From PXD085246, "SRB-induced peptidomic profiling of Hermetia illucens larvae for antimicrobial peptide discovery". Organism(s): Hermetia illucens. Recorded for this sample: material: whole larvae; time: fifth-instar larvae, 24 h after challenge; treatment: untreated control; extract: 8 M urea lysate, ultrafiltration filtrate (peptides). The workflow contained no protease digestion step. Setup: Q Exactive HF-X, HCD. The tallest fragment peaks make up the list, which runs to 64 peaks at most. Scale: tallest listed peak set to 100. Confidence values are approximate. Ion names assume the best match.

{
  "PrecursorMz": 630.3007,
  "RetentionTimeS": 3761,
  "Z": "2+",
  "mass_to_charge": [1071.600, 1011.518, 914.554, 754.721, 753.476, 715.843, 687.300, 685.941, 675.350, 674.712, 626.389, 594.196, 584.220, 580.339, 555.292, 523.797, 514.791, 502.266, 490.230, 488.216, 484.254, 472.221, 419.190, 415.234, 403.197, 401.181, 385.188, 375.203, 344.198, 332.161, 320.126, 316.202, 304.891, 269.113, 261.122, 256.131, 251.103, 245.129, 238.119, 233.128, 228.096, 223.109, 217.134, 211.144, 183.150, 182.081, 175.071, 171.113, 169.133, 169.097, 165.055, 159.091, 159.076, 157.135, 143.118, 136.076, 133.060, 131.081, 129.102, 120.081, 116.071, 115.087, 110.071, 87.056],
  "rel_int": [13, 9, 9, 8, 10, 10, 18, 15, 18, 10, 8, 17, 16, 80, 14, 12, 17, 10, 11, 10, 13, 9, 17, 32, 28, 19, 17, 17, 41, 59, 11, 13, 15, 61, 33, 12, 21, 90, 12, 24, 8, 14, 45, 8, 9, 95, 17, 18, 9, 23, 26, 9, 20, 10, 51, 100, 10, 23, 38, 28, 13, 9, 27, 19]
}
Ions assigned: 182.081 -> y1 +Y, 269.113 -> y2 +S, 687.300 -> y6, 159.076 -> b2 +SA, 256.131 -> b3 +P, 403.197 -> b4 +F, 502.266 -> b5 +V, 251.103 -> y2-18, 238.119 -> b3-18, 385.188 -> b4-18, 484.254 -> b5-18, 555.292 -> b6-18, 131.081 -> a2, 375.203 -> a4, 332.161 -> internal APY, 344.198 -> internal PFV, 415.234 -> internal APFV, 419.190 -> internal PYAS, 675.350 -> internal PFVAPY, 120.081 -> immonium F, 136.076 -> immonium Y
Proposed peptide: SAPFVAPYASSY
How sure: very high, 99%
Calculated mass: 1258.5870 Da
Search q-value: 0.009
Neutral mass: 1258.587 Da
Order not shown by the fragments: S1-A2, P7-S10